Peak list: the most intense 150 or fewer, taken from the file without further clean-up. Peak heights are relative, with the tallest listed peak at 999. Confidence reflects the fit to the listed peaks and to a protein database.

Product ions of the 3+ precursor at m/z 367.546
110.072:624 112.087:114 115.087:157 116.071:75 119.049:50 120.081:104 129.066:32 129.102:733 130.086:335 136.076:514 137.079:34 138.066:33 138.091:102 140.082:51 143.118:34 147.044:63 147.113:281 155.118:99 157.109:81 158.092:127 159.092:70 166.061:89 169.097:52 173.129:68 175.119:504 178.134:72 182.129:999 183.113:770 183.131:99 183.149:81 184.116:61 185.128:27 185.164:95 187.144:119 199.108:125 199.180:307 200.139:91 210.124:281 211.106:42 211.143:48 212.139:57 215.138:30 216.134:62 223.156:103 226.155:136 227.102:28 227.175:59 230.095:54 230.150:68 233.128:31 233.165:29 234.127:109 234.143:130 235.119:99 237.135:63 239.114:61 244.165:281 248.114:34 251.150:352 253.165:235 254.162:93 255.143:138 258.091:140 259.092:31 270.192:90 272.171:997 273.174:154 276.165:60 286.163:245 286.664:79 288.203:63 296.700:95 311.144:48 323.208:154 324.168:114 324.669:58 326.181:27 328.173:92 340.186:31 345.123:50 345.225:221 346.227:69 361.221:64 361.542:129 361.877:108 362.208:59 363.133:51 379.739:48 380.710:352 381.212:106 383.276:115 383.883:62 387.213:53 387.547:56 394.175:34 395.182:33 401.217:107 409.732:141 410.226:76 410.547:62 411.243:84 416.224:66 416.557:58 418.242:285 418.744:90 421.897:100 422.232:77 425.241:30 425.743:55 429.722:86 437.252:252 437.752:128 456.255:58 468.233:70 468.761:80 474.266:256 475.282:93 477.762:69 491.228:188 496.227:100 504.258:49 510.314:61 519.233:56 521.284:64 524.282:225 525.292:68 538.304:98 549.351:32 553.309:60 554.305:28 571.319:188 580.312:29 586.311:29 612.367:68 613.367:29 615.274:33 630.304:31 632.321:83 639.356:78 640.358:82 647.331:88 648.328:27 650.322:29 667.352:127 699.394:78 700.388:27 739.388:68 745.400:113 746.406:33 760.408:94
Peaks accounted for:
m/z 147.113: y1 +K
m/z 234.143: y2 +S
m/z 394.175: y3 +C(cam)
m/z 491.228: y4 +P
m/z 647.331: y5 +R
m/z 324.168: y5^2
m/z 760.408: y6 +I
m/z 380.710: y6^2
m/z 437.252: y7^2 +L
m/z 477.762: b8^2
m/z 129.102: y1-H2O
m/z 130.086: y1-NH3
m/z 216.134: y2-H2O
m/z 630.304: y5-NH3
m/z 210.124: b2-H2O
m/z 211.106: b2-NH3
m/z 323.208: b3-H2O
m/z 296.700: b5-H2O^2
m/z 345.225: b6-H2O^2
m/z 425.241: b7-H2O^2
m/z 468.761: b8-H2O^2
m/z 200.139: a2
m/z 361.542: prec-H2O^3
m/z 112.087: Imm-R-NH3
m/z 324.669: y5^2 M+1
m/z 361.877: prec-H2O^3 M+1
m/z 362.208: prec-H2O^3 M+2
m/z 381.212: y6^2 M+1
m/z 437.752: y7^2 M+1
Candidates, best first: {"QVLIRPC(cam)SK": "99%"}
Mods: carbamidomethylation on C7; Molecular formula: C47H85N15O13S; Theoretical neutral mass: 1099.6172 Da; Matched intensity: 24%; Backbone bonds with an ion: 7 of 8; Observed mass: 1099.616 Da; Order not fixed by the main ion series: Q1-V2

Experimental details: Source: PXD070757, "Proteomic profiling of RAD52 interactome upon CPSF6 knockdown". Taxonomy: Homo sapiens. The sample: strain: HEK293T; material: cells; genotype: control shRNA; extract: anti-FLAG immunoprecipitation. Proteins were cut into peptides with trypsin. Spectra were recorded on Q Exactive using HCD fragmentation.